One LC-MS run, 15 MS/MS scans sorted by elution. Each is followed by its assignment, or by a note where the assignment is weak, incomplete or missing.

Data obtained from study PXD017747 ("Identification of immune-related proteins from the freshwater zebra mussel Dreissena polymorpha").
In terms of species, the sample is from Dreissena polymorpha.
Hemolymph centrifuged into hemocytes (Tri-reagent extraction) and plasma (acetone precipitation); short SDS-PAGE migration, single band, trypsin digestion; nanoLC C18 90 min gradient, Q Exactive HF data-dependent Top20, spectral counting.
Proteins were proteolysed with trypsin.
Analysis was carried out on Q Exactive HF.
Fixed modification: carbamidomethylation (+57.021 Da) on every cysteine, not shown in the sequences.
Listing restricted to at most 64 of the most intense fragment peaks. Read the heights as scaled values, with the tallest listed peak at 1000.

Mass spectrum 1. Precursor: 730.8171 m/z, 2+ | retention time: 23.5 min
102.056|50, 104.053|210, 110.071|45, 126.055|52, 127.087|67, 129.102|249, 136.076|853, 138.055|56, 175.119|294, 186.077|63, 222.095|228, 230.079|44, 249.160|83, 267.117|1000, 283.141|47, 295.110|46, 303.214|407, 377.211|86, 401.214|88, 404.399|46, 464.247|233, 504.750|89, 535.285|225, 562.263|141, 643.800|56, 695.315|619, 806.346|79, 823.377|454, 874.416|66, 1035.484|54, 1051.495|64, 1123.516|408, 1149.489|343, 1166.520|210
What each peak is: nothing assigned
Matches: not identified
Observed mass: 1459.620 Da

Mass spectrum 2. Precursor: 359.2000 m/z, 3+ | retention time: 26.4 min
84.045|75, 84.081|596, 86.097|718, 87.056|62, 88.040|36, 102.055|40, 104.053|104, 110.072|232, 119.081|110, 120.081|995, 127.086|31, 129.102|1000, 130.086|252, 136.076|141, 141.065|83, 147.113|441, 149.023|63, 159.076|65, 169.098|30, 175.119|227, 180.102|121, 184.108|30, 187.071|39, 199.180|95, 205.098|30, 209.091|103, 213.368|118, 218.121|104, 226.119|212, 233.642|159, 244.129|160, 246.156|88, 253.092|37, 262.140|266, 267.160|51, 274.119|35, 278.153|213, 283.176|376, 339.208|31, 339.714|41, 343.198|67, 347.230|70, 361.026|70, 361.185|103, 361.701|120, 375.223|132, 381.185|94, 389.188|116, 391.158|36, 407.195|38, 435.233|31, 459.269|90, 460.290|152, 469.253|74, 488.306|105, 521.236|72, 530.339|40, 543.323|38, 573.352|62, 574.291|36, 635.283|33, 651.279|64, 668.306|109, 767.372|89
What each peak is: nothing assigned
Matches: unidentified
Observed mass: 1074.578 Da

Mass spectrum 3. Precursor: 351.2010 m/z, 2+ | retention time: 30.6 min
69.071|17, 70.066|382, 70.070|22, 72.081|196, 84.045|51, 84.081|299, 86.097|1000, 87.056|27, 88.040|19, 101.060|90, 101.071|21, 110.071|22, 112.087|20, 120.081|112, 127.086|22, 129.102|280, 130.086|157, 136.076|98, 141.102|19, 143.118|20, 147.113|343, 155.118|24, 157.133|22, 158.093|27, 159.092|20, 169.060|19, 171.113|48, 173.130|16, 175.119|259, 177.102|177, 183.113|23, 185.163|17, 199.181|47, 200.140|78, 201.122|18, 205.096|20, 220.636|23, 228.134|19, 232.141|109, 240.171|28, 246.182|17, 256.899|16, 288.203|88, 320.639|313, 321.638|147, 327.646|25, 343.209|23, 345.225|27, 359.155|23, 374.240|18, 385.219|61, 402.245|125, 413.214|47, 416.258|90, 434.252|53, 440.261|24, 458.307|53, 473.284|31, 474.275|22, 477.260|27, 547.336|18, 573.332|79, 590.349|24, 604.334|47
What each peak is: nothing assigned
Matches: no reliable match
Observed mass: 700.387 Da

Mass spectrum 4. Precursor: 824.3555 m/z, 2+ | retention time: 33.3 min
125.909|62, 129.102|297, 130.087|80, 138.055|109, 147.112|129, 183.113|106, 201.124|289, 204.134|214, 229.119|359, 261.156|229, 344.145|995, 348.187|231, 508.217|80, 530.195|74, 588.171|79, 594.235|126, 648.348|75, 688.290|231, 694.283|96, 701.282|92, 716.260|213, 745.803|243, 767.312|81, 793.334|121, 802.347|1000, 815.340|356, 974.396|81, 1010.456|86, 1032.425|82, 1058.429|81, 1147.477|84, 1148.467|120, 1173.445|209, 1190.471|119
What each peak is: nothing assigned
Matches: no confident match
Observed mass: 1646.696 Da

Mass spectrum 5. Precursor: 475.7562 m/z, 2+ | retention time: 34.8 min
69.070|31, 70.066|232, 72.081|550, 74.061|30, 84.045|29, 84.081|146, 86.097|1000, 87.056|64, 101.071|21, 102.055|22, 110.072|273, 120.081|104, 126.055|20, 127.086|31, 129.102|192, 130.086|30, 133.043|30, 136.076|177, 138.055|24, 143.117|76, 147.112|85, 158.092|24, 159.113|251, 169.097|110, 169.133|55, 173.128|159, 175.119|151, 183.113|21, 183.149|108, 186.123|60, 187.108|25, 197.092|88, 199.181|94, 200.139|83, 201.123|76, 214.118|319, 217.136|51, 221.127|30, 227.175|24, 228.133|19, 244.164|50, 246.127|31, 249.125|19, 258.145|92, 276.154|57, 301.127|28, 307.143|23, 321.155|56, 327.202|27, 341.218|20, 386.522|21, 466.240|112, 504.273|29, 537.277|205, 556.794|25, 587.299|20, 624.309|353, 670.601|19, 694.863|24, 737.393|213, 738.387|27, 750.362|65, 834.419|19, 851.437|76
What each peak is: nothing assigned
Matches: no reliable match
Observed mass: 949.498 Da

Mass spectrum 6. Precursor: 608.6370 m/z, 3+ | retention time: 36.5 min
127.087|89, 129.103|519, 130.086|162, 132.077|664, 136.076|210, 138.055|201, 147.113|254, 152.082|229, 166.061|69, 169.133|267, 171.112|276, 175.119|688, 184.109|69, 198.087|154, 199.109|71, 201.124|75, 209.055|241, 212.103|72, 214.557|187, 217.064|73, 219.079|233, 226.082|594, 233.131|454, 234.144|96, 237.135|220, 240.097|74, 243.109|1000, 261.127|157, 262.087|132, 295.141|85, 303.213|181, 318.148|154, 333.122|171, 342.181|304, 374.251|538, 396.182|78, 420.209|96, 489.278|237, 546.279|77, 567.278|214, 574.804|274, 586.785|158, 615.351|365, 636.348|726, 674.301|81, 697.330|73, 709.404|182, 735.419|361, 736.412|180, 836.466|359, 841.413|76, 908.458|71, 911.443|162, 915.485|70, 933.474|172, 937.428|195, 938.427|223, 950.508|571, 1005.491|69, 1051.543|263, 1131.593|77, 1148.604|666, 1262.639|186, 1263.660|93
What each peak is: nothing assigned
Matches: unassigned
Observed mass: 1822.889 Da
Seems to contain ions of: NQVAM[Oxidation]NPTNTVFDAKR (3+), giving 175.12 [y1] | 243.11 [b2] | 303.21 [y2] | 374.25 [y3] | 489.28 [y4] | 636.35 [y5] | 735.42 [y6] | 836.47 [y7] | 950.51 [y8] | 1148.60 [y10]

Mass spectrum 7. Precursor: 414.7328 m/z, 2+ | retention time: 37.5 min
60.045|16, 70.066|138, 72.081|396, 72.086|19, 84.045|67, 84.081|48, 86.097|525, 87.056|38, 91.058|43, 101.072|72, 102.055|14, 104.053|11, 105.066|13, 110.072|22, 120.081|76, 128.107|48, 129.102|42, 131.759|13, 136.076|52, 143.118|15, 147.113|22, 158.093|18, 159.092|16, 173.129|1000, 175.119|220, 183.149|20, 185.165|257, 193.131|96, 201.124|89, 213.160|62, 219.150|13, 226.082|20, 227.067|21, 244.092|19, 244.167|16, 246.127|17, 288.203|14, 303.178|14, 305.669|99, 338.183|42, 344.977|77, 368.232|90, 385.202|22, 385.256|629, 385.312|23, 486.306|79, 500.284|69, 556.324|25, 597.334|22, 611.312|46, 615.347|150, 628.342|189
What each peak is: 175.12 [y1 +R] | 288.20 [y2 +L] | 385.26 [y3 +P] | 500.28 [y4 +D] | 628.34 [y5 +Q] | 201.12 [b2 +SI] | 158.09 [y1-NH3] | 368.23 [y3-NH3] | 611.31 [y5-NH3] | 305.67 [y5-H2O²⁺] | 60.05 [a1] | 173.13 [a2] | 244.09 [internal QD] | 70.07 [P immonium] | 84.05 [Q-NH3 immonium] | 86.10 [L/I immonium] | 101.07 [Q immonium]
Matches:
* SIQDPLR | highly likely
Theoretical neutral mass: 827.4501 Da
Precursor mass error: +1.1 ppm
Observed mass: 827.451 Da
Order taken from the database: S1-I2

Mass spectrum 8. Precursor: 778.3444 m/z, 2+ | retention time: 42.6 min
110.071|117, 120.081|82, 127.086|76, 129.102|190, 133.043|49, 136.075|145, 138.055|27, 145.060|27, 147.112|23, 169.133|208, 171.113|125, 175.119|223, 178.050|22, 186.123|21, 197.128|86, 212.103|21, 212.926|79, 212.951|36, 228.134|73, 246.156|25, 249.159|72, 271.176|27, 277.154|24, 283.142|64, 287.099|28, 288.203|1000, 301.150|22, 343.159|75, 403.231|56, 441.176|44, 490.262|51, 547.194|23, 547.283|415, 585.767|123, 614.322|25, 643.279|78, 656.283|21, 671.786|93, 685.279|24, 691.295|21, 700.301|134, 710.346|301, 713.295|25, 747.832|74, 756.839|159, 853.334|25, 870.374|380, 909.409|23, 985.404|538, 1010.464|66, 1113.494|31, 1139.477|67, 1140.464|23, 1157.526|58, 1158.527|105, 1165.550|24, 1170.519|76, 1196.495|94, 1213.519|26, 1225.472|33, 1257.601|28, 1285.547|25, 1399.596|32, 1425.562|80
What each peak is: nothing assigned
Matches: not identified
Observed mass: 1554.674 Da

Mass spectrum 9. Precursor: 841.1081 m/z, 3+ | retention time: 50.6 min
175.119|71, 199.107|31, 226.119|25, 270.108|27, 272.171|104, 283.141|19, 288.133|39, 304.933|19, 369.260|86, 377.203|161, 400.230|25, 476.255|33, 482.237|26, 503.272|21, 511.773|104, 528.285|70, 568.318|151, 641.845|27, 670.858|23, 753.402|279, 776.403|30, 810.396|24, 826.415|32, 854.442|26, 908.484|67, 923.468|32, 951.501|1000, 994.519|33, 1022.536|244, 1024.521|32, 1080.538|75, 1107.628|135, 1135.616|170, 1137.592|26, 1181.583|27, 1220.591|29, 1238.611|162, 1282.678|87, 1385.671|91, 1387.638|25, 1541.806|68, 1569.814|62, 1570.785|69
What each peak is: nothing assigned
Matches: unassigned
Observed mass: 2520.302 Da

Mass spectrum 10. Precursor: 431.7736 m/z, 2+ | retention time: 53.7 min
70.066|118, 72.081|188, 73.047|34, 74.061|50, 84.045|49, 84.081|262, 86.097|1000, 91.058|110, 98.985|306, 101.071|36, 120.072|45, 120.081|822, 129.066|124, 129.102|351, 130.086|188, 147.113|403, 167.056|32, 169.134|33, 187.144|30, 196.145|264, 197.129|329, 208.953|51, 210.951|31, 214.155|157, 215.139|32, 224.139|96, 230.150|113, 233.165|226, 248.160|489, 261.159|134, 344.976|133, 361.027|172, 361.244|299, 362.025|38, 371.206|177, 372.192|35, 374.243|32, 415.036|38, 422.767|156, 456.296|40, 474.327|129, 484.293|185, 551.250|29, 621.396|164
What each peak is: 147.11 [y1 +K] | 248.16 [y2 +T] | 361.24 [y3 +I] | 474.33 [y4 +I] | 621.40 [y5 +F] | 129.10 [y1-H2O] | 130.09 [y1-NH3] | 230.15 [y2-H2O] | 224.14 [b2-H2O] | 371.21 [b3-H2O] | 372.19 [b3-NH3] | 484.29 [b4-H2O] | 101.07 [a1] | 214.16 [a2] | 422.77 [precursor-H2O²⁺] | 187.14 [internal IT-CO] | 197.13 [internal IT-H2O] | 215.14 [internal IT] | 233.17 [internal IF-CO] | 261.16 [internal IF] | 374.24 [internal IFI] | 74.06 [T immonium] | 84.05 [Q-NH3 immonium] | 84.08 [K-NH3 immonium] | 86.10 [L/I immonium] | 120.08 [F immonium]
Matches:
* QIFIITK | highly likely
Theoretical neutral mass: 861.5324 Da
Precursor mass error: +0.3 ppm
Observed mass: 861.533 Da
Order taken from the database: Q1-I2

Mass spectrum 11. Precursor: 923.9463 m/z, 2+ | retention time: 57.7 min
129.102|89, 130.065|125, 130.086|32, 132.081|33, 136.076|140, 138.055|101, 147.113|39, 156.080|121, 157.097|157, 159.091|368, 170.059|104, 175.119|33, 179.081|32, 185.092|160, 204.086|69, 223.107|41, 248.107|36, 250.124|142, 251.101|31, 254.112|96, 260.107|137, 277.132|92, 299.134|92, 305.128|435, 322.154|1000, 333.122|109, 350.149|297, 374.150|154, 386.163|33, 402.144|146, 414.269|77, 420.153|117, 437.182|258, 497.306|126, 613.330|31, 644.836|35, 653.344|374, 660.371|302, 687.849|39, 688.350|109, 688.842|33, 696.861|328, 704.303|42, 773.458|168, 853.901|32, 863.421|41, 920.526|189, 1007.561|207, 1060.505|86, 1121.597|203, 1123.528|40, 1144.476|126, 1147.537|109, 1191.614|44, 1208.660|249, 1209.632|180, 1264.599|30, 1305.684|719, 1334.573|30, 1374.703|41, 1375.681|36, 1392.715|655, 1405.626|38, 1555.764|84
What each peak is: nothing assigned
Matches: no reliable match
Observed mass: 1845.878 Da

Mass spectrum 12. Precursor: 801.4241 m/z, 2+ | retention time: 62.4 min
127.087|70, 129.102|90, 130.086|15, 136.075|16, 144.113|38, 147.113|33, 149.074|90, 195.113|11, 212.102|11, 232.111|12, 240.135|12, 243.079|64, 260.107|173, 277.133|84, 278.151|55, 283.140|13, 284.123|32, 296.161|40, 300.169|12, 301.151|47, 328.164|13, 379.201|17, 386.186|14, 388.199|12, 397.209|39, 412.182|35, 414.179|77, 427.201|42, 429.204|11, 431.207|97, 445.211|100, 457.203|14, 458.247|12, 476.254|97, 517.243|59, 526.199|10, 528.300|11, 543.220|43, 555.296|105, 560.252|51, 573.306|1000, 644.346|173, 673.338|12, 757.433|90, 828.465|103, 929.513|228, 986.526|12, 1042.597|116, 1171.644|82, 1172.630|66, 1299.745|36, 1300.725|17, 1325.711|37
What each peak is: nothing assigned
Matches: none found
Observed mass: 1600.834 Da

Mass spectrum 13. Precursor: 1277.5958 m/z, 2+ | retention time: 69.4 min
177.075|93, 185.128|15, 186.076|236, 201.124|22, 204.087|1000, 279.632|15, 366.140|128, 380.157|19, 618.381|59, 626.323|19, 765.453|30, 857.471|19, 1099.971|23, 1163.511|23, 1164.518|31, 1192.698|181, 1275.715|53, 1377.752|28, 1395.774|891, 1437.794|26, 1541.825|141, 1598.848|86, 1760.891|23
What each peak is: nothing assigned
Matches: no reliable match
Observed mass: 2553.177 Da

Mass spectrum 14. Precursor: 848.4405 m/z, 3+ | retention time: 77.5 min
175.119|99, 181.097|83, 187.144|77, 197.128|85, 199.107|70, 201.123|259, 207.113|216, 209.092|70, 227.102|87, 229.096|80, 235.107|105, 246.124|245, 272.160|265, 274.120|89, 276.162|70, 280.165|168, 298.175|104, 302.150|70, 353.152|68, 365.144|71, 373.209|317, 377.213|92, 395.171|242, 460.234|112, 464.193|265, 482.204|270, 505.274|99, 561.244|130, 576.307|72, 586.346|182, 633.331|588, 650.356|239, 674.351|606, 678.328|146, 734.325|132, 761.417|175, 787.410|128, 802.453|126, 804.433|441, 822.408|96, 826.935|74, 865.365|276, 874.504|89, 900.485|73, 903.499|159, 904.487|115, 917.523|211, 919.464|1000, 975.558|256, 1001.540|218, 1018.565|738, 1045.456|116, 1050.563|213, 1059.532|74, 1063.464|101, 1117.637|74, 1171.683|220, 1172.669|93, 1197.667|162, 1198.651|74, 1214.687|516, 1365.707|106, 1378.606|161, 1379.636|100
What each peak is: nothing assigned
Matches: not identified
Observed mass: 2542.300 Da

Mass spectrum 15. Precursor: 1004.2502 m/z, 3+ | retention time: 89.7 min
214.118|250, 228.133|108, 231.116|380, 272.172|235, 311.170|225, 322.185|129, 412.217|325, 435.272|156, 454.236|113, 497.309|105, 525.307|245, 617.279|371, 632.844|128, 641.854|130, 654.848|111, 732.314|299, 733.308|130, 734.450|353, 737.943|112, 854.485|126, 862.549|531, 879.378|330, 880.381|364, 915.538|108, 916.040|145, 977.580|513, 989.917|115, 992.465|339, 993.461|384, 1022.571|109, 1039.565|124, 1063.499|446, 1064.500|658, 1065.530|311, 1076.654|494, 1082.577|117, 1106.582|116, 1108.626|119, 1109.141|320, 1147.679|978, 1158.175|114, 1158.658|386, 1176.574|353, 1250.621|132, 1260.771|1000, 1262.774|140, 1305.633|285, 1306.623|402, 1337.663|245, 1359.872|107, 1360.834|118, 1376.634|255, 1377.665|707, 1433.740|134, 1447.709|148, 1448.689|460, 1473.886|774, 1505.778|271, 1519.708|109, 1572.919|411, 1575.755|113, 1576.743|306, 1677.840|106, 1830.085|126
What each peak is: nothing assigned
Matches: unidentified
Observed mass: 3009.729 Da
Seems to contain ions of: MVVTGAAAEIALFDACNPR (2+), giving 231.12 [b2] | 272.17 [y2] | 617.28 [y5] | 732.31 [y6] | 879.38 [y7] | 992.47 [y8] | 1063.50 [y9] | 1305.63 [y11] | 1447.71 [y13] | 1575.76 [y15]